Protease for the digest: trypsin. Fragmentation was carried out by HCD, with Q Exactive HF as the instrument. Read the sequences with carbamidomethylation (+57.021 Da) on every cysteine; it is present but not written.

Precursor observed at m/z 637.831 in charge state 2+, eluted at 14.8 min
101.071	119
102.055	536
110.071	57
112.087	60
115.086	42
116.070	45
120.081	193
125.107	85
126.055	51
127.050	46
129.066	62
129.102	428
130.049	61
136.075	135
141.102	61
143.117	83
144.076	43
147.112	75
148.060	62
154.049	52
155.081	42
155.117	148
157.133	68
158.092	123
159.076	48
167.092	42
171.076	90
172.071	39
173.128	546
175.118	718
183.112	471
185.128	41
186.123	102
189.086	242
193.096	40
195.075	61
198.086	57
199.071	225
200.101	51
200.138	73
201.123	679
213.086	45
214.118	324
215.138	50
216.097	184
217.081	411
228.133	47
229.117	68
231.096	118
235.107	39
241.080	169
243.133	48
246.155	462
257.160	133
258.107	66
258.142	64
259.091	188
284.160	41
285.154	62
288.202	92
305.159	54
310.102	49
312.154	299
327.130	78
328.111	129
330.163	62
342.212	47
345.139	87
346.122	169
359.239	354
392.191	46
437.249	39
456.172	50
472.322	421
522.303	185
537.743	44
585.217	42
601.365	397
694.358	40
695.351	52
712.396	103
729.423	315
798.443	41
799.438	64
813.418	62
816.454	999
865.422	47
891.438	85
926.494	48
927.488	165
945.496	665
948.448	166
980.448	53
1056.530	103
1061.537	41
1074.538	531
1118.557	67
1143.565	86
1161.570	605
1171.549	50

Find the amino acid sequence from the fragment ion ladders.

In neutral form, the 2+ precursor at m/z 637.831 has a mass of 1273.647 Da.

Series: y; read from: C-terminus; start: water plus a proton (19.018):
y1 175.118: +156.100 = R
y2 246.155: +71.037 = A
y3 359.239: +113.084 = L/I
y4 472.322: +113.083 = L/I
y5 601.365: +129.043 = E
y6 729.423: +128.058 = Q
y7 816.454: +87.031 = S
y8 945.496: +129.042 = E
y9 1074.538: +129.042 = E
y10 1161.570: +87.032 = S
How far from the last y ion to MH+? 113.08 = L/I

In the b series, reading runs from the N-terminus and begins at a proton (1.007):
b2 201.123: +200.116 = a gap consistent with L/I + S, or T + V
b3 330.163: +129.040 = E

Assigned peptide LSEESQELLAR, theoretical mass 1273.651 Da. The steps do not tell L from I, so the letters chosen there are not shown by the ladders.

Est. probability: 99%
What each peak is:
816.454 y7
175.118 y1
201.123 b2
945.496 y8
1161.570 y10
173.128 a2
102.055 imm. E
1074.538 y9
183.112 b2-18
246.155 y2
472.322 y4
217.081 int. SE
601.365 y5
359.239 y3
729.423 y6
312.154 b3-18
189.086 int. SE-28
199.071 int. SE-18
259.091 int. EE
216.097 int. SQ
241.080 int. EE-18
346.122 int. SEE
927.488 y8-18
328.111 int. SEE-18
158.092 y1-17
101.071 imm. Q
231.096 int. EE-28
712.396 y6-17
1056.530 y9-18
345.139 int. ESQ
1143.565 y10-18
327.130 int. ESQ-18
157.133 int. LA-28
258.107 int. QE
330.163 b3
112.087 imm. R-17
198.086 int. SQ-18
215.138 int. EL-28
243.133 int. EL
342.212 y3-17
185.128 int. LA
798.443 y7-18